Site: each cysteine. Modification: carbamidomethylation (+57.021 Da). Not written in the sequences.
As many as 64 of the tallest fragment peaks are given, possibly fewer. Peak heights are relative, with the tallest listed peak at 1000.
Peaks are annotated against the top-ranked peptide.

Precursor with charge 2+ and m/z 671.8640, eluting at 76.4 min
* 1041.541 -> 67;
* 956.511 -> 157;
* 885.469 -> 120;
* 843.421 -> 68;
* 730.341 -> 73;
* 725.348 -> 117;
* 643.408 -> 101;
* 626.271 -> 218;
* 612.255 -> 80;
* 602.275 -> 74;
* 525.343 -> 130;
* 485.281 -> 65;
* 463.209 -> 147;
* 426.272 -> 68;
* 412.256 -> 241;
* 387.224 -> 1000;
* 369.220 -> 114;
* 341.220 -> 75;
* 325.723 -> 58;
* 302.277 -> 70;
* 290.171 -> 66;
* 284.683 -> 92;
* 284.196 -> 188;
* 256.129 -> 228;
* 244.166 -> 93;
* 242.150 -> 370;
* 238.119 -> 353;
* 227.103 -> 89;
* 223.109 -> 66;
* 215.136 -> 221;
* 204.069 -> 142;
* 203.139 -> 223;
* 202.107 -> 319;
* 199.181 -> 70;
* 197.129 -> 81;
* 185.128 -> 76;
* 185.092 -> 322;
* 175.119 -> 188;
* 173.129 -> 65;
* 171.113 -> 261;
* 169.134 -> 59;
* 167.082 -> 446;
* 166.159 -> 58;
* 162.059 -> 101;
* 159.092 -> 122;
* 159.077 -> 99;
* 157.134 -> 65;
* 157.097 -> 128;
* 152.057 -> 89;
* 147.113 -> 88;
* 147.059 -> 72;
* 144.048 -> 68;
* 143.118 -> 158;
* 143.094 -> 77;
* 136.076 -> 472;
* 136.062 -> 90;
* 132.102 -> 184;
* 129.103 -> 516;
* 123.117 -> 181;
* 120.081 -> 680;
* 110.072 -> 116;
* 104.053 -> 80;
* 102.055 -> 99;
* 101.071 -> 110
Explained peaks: 387.22 [y4], 238.12 [internal-APS-H2O], 171.11 [b2], 412.26 [b4], 256.13 [internal-APS], 203.14 [y2], 284.20 [b3], 132.10 [y1], 143.12 [a2], 956.51 [b10], 525.34 [b5], 885.47 [b9], 101.07 [Imm-Q], 185.13 [y2-H2O], 341.22 [internal-VLQ], 290.17 [y3]
Top hit: AVLQITSDGAPSAL (prob. 0.99)
Formula: C58H99N15O21
Precursor mass error: -0.4 ppm
Bond coverage: 9 of 13
Species: Ectocarpus siliculosus
Cleavage: one end was not made by the enzyme

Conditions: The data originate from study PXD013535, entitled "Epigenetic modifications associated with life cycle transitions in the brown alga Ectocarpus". Sample from Ectocarpus siliculosus. Experimental condition: strain: Ec32; material: histones from isolated nuclei; extract: acid-extracted histones, SDS-PAGE gel band, protease digest. The proteins underwent trypsin digestion. Instrument: Q Exactive HF-X, HCD.